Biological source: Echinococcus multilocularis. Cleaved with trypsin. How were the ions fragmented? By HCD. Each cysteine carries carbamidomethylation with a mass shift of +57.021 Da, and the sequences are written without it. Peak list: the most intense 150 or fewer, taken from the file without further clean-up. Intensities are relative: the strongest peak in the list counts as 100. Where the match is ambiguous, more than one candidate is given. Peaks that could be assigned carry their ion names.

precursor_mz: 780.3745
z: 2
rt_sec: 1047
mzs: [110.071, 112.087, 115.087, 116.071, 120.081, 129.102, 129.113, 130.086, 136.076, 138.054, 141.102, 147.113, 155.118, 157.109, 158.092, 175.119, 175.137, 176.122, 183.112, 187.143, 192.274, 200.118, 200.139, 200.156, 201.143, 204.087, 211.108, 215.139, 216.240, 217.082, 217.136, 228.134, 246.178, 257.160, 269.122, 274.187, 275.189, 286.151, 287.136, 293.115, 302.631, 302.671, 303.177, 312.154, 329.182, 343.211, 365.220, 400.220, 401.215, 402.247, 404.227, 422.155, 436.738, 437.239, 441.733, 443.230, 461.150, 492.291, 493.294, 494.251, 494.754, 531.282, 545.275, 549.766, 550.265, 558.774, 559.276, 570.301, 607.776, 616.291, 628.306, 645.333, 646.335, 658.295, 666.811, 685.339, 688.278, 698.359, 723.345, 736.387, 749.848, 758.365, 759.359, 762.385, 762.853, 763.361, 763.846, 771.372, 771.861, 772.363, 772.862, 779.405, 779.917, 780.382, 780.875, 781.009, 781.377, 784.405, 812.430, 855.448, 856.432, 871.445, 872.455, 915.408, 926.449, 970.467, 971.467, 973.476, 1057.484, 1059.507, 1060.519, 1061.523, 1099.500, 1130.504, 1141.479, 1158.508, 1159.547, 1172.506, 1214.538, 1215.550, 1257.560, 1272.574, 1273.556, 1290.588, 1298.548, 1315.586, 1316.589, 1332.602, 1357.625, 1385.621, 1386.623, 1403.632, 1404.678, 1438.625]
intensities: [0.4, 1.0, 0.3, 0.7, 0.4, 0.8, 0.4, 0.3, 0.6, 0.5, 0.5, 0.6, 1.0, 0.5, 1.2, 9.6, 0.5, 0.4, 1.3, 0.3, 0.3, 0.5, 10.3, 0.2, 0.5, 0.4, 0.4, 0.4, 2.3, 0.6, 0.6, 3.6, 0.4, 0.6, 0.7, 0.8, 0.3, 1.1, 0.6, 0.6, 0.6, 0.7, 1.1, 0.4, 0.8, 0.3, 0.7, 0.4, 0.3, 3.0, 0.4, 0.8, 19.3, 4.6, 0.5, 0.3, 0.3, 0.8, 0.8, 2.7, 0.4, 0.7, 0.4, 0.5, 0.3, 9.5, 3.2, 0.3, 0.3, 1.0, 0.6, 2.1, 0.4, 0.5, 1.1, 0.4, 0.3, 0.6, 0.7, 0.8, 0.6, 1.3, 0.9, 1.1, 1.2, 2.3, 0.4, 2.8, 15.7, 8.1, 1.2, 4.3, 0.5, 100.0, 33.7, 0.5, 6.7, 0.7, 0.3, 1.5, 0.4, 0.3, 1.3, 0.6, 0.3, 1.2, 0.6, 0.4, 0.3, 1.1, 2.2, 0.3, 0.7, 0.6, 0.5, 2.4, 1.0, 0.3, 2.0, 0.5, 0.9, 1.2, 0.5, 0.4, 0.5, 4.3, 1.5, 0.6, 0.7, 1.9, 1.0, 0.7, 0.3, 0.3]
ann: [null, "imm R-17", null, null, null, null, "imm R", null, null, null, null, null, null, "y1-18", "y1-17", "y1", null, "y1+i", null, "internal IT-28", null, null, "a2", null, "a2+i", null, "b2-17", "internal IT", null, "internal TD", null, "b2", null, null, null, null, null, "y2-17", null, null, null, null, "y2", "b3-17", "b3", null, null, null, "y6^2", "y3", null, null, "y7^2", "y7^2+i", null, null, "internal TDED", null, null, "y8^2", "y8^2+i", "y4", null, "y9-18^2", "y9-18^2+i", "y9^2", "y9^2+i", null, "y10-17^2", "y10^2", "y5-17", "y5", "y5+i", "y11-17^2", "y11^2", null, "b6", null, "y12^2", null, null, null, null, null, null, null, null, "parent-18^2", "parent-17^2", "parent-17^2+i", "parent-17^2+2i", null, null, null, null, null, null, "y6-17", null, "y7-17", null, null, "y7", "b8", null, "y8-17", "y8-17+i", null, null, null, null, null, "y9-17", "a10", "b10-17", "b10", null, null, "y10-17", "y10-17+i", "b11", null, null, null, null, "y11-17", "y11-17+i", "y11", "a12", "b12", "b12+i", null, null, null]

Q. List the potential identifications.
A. NITDEDARNEVQR [0.99]

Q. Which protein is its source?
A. Beta-ureidopropionase (EmuJ_000482700, A0A068XZC7), residues 11 to 23.

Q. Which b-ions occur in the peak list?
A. b2, b3, b6, b8, b10, b11 and b12.

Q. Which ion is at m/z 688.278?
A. m/z 688.278 corresponds to b6, i.e. the first 6 residues (NITDED), charge 1+.

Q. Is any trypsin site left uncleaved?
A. 1: after R8.